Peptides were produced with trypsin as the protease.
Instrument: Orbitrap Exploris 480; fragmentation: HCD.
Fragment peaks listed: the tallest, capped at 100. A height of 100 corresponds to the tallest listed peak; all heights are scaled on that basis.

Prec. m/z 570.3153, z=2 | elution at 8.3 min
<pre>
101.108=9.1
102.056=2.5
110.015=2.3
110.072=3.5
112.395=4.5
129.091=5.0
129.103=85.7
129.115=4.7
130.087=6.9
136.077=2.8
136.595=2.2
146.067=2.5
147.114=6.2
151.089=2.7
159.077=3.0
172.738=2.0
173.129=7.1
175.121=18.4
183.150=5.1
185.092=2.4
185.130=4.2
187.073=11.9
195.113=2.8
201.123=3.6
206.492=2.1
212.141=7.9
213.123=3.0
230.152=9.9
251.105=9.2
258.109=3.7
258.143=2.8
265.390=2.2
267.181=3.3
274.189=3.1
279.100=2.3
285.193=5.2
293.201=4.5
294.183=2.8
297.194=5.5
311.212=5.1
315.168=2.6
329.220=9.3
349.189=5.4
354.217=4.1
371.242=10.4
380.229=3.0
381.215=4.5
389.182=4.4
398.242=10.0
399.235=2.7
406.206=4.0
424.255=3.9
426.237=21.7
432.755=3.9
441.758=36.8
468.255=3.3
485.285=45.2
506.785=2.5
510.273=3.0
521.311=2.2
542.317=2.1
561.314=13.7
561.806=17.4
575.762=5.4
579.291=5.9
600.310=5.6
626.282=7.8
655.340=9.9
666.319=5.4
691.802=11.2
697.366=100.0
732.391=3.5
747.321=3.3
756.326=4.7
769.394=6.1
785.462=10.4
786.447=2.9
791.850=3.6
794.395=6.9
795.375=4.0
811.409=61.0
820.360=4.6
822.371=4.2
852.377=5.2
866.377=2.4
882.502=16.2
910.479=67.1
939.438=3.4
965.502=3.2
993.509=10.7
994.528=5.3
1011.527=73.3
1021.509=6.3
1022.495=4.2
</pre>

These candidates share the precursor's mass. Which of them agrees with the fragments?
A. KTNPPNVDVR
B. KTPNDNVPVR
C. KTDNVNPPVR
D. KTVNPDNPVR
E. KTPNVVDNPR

Answer: D, KTVNPDNPVR. The b and y ions that match come to 6 for A, 8 for B, 8 for C, 16 for D and 6 for E.

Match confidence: 99%
Ions assigned: y1 = 175.121; y2 = 274.189; y3 = 371.242; y4 = 485.285; y5 = 600.310; y6 = 697.366; y6^2+ = 349.189; y7 = 811.409; y7^2+ = 406.206; y8 = 910.479; y9 = 1011.527; b2 = 230.152; b3 = 329.220; b6 = 655.340; b7 = 769.394; b9 = 965.502; y3-NH3 = 354.217; y4-NH3 = 468.255; y9-H2O = 993.509; b2-H2O = 212.141; b2-NH3 = 213.123; b3-H2O = 311.212; b4-NH3 = 426.237; a1 = 101.108; p-H2O^2+ = 561.314; p-NH3^2+ = 561.806; int(TV-CO) = 173.129; int(TV) = 201.123; int(TVN) = 315.168; imm R = 129.115